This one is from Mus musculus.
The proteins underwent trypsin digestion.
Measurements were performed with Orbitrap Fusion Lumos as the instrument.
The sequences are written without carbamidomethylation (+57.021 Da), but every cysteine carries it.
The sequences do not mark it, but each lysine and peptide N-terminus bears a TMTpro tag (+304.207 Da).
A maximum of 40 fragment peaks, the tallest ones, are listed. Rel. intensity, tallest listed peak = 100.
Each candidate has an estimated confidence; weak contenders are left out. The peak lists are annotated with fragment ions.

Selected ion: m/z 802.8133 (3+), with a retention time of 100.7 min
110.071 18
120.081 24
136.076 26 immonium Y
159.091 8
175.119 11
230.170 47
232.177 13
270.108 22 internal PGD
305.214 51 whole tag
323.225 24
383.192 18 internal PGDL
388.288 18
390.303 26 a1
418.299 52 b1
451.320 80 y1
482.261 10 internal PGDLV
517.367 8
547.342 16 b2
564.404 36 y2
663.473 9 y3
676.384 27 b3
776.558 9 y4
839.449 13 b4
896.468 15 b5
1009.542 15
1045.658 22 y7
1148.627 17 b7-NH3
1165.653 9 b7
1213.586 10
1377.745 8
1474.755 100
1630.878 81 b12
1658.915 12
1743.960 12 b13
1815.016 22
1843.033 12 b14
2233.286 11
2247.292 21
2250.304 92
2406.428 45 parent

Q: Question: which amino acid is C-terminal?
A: That is lysine (K).

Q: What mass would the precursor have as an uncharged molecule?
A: In daltons, 2405.418, from (m/z − 1.00728) × 3.

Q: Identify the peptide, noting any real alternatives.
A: IEEYGLRPVPGDLVLK
Match probability: 99%